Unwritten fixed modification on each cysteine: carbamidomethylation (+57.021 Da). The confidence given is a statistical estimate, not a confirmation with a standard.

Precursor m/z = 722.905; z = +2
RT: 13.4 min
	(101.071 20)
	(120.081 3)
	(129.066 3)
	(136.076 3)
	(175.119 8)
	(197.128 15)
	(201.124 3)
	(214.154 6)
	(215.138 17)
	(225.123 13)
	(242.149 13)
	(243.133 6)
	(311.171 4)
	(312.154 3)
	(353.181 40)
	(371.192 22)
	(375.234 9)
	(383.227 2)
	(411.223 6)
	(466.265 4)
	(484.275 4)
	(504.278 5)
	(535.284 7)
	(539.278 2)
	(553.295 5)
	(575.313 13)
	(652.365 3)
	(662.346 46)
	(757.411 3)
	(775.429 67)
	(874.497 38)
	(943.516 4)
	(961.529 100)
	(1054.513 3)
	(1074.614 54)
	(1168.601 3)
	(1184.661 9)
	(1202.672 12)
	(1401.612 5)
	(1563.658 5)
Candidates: {"ELQLSVLSAESLR": "99%"}
Mods: none | Formula: C62H109N17O22 | Backbone bonds with an ion: 10 of 12 | Observed mass: 1443.795 Da | Order not fixed by the main ion series: E1-L2, S11-L12
Assignments: 101.071 (Q immonium); 175.119 (y1); 201.124 (int LS); 214.154 (int LQ-CO); 215.138 (a2); 225.123 (b2-H2O); 242.149 (int LQ); 243.133 (b2); 353.181 (b3-H2O); 371.192 (b3); 375.234 (y3); 466.265 (b4-H2O); 484.275 (b4); 504.278 (y4); 553.295 (b5-H2O); 575.313 (y5); 652.365 (b6-H2O); 662.346 (y6); 775.429 (y7); 874.497 (y8); 943.516 (y9-H2O); 961.529 (y9); 1074.614 (y10); 1184.661 (y11-H2O); 1202.672 (y11)

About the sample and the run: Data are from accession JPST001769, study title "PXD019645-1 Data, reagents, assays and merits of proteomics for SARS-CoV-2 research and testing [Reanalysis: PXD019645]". Cleavage enzyme: trypsin. Run on Orbitrap Fusion Lumos.